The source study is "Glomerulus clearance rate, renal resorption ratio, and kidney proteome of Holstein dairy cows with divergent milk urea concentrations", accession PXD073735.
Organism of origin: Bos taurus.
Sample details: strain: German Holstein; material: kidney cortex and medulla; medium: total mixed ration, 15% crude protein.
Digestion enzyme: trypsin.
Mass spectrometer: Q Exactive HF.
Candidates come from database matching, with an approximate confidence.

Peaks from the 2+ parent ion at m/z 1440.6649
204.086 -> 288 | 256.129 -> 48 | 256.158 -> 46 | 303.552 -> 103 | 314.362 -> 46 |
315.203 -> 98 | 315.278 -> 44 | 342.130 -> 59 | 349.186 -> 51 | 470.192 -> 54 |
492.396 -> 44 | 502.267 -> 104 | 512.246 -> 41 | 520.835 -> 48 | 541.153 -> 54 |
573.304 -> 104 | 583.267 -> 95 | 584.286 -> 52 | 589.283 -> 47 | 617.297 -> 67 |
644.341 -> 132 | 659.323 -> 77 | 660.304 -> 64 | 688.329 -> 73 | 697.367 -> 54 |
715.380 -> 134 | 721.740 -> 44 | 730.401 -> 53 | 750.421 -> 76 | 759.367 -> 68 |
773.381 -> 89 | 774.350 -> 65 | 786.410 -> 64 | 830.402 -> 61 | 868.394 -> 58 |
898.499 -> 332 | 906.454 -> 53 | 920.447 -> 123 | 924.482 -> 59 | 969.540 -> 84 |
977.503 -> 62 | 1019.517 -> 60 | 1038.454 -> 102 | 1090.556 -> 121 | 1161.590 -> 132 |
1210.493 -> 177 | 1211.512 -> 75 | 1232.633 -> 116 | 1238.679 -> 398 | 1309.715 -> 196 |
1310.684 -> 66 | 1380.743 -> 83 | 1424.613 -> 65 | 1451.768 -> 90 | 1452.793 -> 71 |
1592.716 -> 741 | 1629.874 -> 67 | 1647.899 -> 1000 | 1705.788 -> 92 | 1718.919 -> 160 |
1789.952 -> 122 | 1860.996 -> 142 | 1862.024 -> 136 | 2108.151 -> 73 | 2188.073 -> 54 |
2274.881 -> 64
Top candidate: AFTSQASATM[Oxidation]YLPATIGDYTDFYSSR
P(correct): 90%
Next best: none
Modifications: oxidation on M10
Chemical formula: C128H186N30O44S
Calculated mass: 2879.2960 Da
Explained intensity: 18%
Bond coverage: 9 of 25
Neutral mass: 2879.315 Da
Explained peaks:
m/z 349.19: y3
m/z 512.25: y4
m/z 659.32: y5
m/z 774.35: y6
m/z 1038.45: y8
m/z 1210.49: y10
m/z 1424.61: y12
m/z 1592.72: y14
m/z 1705.79: y15